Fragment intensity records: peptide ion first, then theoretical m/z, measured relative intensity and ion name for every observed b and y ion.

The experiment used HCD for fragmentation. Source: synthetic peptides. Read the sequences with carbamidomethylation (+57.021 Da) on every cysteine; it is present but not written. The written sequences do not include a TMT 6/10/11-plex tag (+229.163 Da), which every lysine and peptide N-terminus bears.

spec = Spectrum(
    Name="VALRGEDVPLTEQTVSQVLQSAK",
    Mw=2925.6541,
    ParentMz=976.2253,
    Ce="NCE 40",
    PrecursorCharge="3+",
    moz=[1738.954, 1637.906, 1509.847, 1380.805, 1289.763, 1279.757, 1188.715, 1089.646, 1069.620, 1027.060, 1002.615, 963.031, 919.515, 874.556, 869.980, 855.525, 819.457, 775.488, 755.427, 690.906, 669.461, 662.403, 645.385, 640.382, 583.840, 535.314, 534.345, 513.360, 485.780, 447.313, 428.266, 400.276, 376.276, 335.234, 329.239],
    height=[3, 4, 16, 7, 4, 13, 6, 27, 35, 3, 7, 8, 6, 24, 16, 8, 44, 64, 37, 21, 4, 53, 22, 26, 35, 16, 71, 10, 100, 38, 6, 9, 59, 3, 15],
    ion=["b14", "b13", "b12", "b11", "y10", "b10", "y9", "y8", "b8", "b17^2", "y7", "b16^2", "b15^2", "y6", "b14^2", "b6", "b13^2", "y5", "b12^2", "b11^2", "b4", "y4", "y10^2", "b10^2", "b9^2", "b8^2", "y3", "b3", "b7^2", "y2", "b6^2", "b2", "y1", "b4^2", "b1"]
)

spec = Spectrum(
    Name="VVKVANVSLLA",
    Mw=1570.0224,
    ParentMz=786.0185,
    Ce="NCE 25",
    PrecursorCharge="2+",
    moz=[1242.798, 955.670, 884.633, 741.495, 684.953, 628.411, 584.895, 535.360, 478.339, 428.307, 329.239, 203.139],
    height=[1, 1, 1, 100, 60, 22, 16, 4, 2, 1, 2, 1],
    ion=["y10", "b5", "b4", "b10^2", "b9^2", "b8^2", "b7^2", "b6^2", "b5^2", "b2", "b1", "y2"]
)

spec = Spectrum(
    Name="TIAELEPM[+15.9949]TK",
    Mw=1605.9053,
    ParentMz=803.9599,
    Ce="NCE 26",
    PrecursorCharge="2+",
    moz=[1276.702, 1231.644, 1163.618, 1092.581, 963.538, 886.508, 850.454, 757.466, 721.412, 644.382, 515.339, 477.323, 444.302, 376.276, 331.218],
    height=[6, 9, 18, 9, 12, 100, 18, 36, 64, 36, 19, 12, 29, 27, 22],
    ion=["y9", "b9", "y8", "y7", "y6", "b6", "y5", "b5", "y4", "b4", "b3", "y2", "b2", "y1", "b1"]
)

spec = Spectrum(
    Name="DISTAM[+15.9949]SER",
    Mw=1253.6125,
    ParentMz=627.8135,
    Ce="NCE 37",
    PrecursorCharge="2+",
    moz=[1080.508, 910.430, 864.433, 797.346, 717.398, 646.361, 458.281, 391.194, 345.197, 304.162, 175.119],
    height=[6, 12, 12, 12, 100, 62, 44, 25, 88, 25, 94],
    ion=["b8", "y8", "b6", "y7", "b5", "b4", "b2", "y3", "b1", "y2", "y1"]
)

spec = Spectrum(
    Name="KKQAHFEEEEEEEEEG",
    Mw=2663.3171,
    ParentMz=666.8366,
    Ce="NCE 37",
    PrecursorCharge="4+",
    moz=[1166.107, 1143.782, 1101.586, 1037.065, 972.543, 908.022, 843.501, 778.979, 777.741, 734.726, 714.458, 691.712, 648.698, 640.924, 605.684, 587.428, 572.394, 562.670, 536.876, 519.655, 476.641, 472.847, 427.618, 381.932, 334.124, 294.218, 205.082],
    height=[2, 2, 7, 13, 16, 16, 15, 20, 11, 41, 12, 79, 100, 33, 95, 2, 13, 57, 7, 45, 20, 2, 22, 2, 2, 2, 9],
    ion=["b13^2", "b4", "b12^2", "b11^2", "b10^2", "b9^2", "b8^2", "b7^2", "b13^3", "b12^3", "b6^2", "b11^3", "b10^3", "b5^2", "b9^3", "b1", "b4^2", "b8^3", "b3^2", "b7^3", "b6^3", "b2^2", "b5^3", "b4^3", "y3", "b1^2", "y2"]
)

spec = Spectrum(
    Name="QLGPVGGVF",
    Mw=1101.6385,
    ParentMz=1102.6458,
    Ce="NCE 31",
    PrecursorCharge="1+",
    moz=[937.567, 838.498, 781.477, 745.424, 724.456, 632.340, 625.387, 575.319, 528.334, 471.313, 379.198, 358.229],
    height=[60, 64, 40, 12, 67, 14, 15, 18, 76, 85, 2, 100],
    ion=["b8", "b7", "b6", "y8", "b5", "y7", "b4", "y6", "b3", "b2", "y4", "b1"]
)

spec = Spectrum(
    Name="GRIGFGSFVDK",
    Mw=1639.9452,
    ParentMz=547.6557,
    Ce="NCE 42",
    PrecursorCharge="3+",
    moz=[1265.684, 1198.667, 1150.657, 1085.583, 1051.589, 1028.561, 904.520, 881.493, 824.472, 817.488, 760.467, 737.440, 633.346, 613.398, 590.371, 575.832, 526.298, 491.303, 452.764, 443.293, 409.248, 380.737, 376.276, 307.203, 287.192, 278.692, 222.150],
    height=[6, 2, 2, 3, 6, 1, 5, 7, 5, 2, 2, 10, 37, 2, 44, 7, 21, 87, 18, 6, 7, 3, 100, 5, 3, 1, 23],
    ion=["b10", "y9", "b9", "y8", "b8", "y7", "b7", "y6", "y5", "b6", "b5", "y4", "b10^2", "b4", "y3", "b9^2", "b8^2", "y2", "b7^2", "b2", "b6^2", "b5^2", "y1", "b4^2", "b1", "b3^2", "b2^2"]
)

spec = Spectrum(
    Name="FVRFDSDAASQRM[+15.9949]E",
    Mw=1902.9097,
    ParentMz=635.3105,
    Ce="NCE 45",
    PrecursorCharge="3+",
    moz=[1238.637, 1167.600, 1096.562, 894.503, 727.367, 666.288, 663.338, 619.822, 584.303, 548.785, 491.271, 476.307, 447.755, 390.242, 377.239, 316.708, 295.096, 148.060],
    height=[1, 3, 6, 2, 13, 2, 13, 27, 34, 100, 6, 31, 69, 3, 42, 26, 3, 12],
    ion=["b9", "b8", "b7", "b5", "b11^2", "y5", "b10^2", "b9^2", "b8^2", "b7^2", "b6^2", "b2", "b5^2", "b4^2", "b1", "b3^2", "y2", "y1"]
)

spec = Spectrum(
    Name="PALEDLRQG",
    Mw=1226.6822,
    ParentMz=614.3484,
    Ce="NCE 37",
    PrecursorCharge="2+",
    moz=[901.474, 868.498, 830.437, 755.414, 717.353, 640.387, 588.310, 576.832, 512.803, 511.344, 473.283, 398.260, 360.199, 327.223, 204.098],
    height=[3, 5, 3, 63, 2, 10, 6, 1, 13, 11, 100, 13, 3, 1, 7],
    ion=["y8", "b6", "y7", "b5", "y6", "b4", "y5", "b8^2", "b7^2", "b3", "y4", "b2", "y3", "b1", "y2"]
)

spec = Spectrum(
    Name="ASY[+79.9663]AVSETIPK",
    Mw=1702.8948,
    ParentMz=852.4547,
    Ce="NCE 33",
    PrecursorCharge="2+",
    moz=[1403.702, 1231.581, 1118.497, 1073.640, 1017.449, 1002.603, 903.535, 888.407, 816.503, 801.375, 702.306, 687.460, 631.269, 586.413, 473.328, 388.239, 376.276, 301.207],
    height=[3, 9, 5, 2, 6, 3, 10, 3, 3, 14, 9, 7, 4, 6, 100, 5, 6, 12],
    ion=["y10", "b9", "b8", "y8", "b7", "y7", "y6", "b6", "y5", "b5", "b4", "y4", "b3", "y3", "y2", "b2", "y1", "b1"]
)

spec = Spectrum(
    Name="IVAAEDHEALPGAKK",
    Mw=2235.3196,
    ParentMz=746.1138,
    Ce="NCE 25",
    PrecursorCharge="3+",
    moz=[1278.689, 1165.605, 1142.766, 1094.568, 1071.729, 958.645, 947.544, 931.033, 898.009, 862.491, 861.592, 828.466, 762.451, 733.534, 716.885, 713.440, 704.937, 688.375, 639.848, 636.408, 584.397, 583.306, 571.887, 547.788, 536.368, 513.360, 483.266, 479.826, 442.323, 376.276, 343.254],
    height=[20, 9, 5, 6, 6, 92, 27, 7, 14, 8, 5, 40, 9, 3, 3, 13, 55, 4, 82, 7, 3, 100, 17, 40, 11, 6, 9, 77, 7, 13, 17],
    ion=["b10", "b9", "y7", "b8", "y6", "y5", "y14^2", "b14^2", "y13^2", "y12^2", "y4", "b6", "y10^2", "y2", "b12^2", "b5", "y9^2", "b11^2", "b10^2", "y8^2", "b4", "b9^2", "y7^2", "b8^2", "y6^2", "b3", "b7^2", "y5^2", "b2", "y1", "b1"]
)

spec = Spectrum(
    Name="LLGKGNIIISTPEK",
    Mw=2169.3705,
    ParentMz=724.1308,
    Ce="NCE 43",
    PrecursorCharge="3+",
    moz=[1267.850, 1154.766, 1041.682, 1016.619, 914.569, 903.535, 870.618, 790.451, 734.487, 703.419, 690.971, 634.429, 602.371, 577.887, 521.345, 513.360, 505.318, 464.323, 456.338, 435.812, 376.276, 343.254, 301.689],
    height=[2, 3, 7, 3, 1, 9, 2, 17, 4, 10, 7, 26, 62, 53, 100, 6, 11, 7, 13, 5, 42, 30, 5],
    ion=["b8", "b7", "b6", "y7", "y13^2", "y6", "b4", "y5", "b10^2", "y4", "b9^2", "b8^2", "y3", "b7^2", "b6^2", "b3", "y2", "b5^2", "b2", "b4^2", "y1", "b1", "y3^2"]
)

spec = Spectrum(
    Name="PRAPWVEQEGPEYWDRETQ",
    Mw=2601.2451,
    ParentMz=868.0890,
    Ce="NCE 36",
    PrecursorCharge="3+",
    moz=[1537.655, 1409.597, 1379.727, 1322.705, 1280.554, 1223.533, 1193.663, 1126.480, 1065.604, 1035.500, 997.437, 936.562, 884.946, 837.493, 834.374, 803.415, 690.367, 661.856, 612.270, 597.335, 554.361, 533.306, 483.324, 468.784, 419.250, 326.211, 277.684, 248.124, 242.166, 147.076],
    height=[7, 22, 13, 14, 54, 42, 12, 15, 43, 8, 52, 23, 11, 36, 51, 22, 47, 54, 7, 75, 13, 100, 12, 51, 53, 13, 5, 10, 11, 45],
    ion=["y12", "y11", "b10", "b9", "y10", "y9", "b8", "y8", "b7", "b15^2", "y7", "b6", "b13^2", "b5", "y6", "b12^2", "b10^2", "b9^2", "y9^2", "b8^2", "b3", "b7^2", "b2", "b6^2", "b5^2", "b4^2", "b3^2", "y2", "b2^2", "y1"]
)